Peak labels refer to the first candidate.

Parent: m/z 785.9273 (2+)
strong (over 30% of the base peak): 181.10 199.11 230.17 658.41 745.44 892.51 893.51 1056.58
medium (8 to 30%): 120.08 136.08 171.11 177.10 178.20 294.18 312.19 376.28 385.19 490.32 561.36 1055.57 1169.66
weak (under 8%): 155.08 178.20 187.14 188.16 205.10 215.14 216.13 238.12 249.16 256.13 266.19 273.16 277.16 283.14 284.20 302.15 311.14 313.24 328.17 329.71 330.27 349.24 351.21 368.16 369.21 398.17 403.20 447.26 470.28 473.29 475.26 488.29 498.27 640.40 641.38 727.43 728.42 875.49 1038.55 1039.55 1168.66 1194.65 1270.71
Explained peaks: 120.08 = imm. F; 136.08 = imm. Y; 171.11 = int. PT-CO; 177.10 = a(2); 181.10 = int. PT-H2O; 187.14 = int. TI-CO; 199.11 = int. PT; 205.10 = b(2); 215.14 = int. TI; 230.17 = whole tag; 238.12 = int. SPA-H2O; 249.16 = int. IY-CO; 256.13 = int. SPA; 277.16 = int. IY; 283.14 = int. YF-CO; 294.18 = int. PTI-H2O; 302.15 = b(3); 311.14 = int. YF; 312.19 = int. PTI; 376.28 = y(1); 385.19 = b(4)-H2O; 398.17 = int. YFS; 403.20 = b(4); 473.29 = y(2)-NH3; 475.26 = int. PTIY; 490.32 = y(2); 498.27 = b(5)-H2O; 561.36 = y(3); 640.40 = y(4)-H2O; 641.38 = y(4)-NH3; 658.41 = y(4); 727.43 = y(5)-H2O; 745.44 = y(5); 875.49 = y(6)-NH3; 892.51 = y(6); 893.51 = y(6)+i; 1038.55 = y(7)-NH3; 1039.55 = y(7)-NH3+i; 1055.57 = y(7); 1168.66 = y(8)
Peptide: GFPTIYFSPANK[TMT6plex] (99%)
Mods: a TMT 6/10/11-plex tag on K12; Formula: C73[13C]4H112N15[15N]O19; Precursor error: +0.4 ppm; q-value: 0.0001; Protein: Protein disulfide-isomerase A3 (Pdia3, P27773); Stretches of unproven order: G1-F2

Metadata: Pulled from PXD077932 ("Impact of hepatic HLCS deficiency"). The sample derives from Mus musculus. Sample conditions: run type: fraction series; material: liver; genotype: Hlcs floxed; time: 24 h fasted; tmt mix: eGFP-injected control and iCre-injected Hlcs liver knockout; fraction: 8. Enzymatic digestion was performed using trypsin. Run on Orbitrap Fusion Lumos, fragmented with HCD.